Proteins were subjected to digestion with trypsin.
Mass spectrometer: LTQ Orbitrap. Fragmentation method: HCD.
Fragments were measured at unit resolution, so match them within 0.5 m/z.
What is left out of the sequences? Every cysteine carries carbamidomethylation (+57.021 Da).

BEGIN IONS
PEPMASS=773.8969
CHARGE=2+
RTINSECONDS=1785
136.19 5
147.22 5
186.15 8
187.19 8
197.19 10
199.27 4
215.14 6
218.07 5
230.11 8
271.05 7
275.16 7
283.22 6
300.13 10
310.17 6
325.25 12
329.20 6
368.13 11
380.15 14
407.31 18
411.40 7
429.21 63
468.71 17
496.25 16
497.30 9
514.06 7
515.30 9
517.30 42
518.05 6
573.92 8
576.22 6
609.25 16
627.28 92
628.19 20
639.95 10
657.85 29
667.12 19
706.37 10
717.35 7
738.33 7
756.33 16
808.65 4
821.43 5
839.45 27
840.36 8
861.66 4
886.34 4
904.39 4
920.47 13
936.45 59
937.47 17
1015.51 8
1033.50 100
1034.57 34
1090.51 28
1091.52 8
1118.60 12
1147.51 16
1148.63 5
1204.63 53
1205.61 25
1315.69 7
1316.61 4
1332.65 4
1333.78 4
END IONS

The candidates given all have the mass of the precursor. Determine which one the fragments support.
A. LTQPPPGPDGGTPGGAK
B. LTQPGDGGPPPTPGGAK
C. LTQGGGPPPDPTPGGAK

C. Matched b and y ions per candidate: 11 for A, 16 for B and 21 for C.

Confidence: 99%
Peaks accounted for: 147.22 y1, 197.19 b2-H2O, 215.14 b2, 218.07 y2, 275.16 y3, 325.25 b3-H2O, 429.21 y5, 468.71 y10++, 496.25 b6-H2O, 517.30 y11++, 609.25 y7-H2O, 627.28 y7, 628.19 y7 isotope, 657.85 y15-H2O++, 667.12 y15++, 717.35 y16++, 821.43 y9-H2O, 839.45 y9, 840.36 y9 isotope, 920.47 b10, 936.45 y10, 937.47 y10 isotope, 1015.51 y11-H2O, 1033.50 y11, 1034.57 y11 isotope, 1090.51 y12, 1091.52 y12 isotope, 1118.60 b12, 1147.51 y13, 1148.63 y13 isotope, 1204.63 y14, 1205.61 y14 isotope, 1315.69 y15-NH3, 1316.61 y15-NH3 isotope, 1332.65 y15, 1333.78 y15 isotope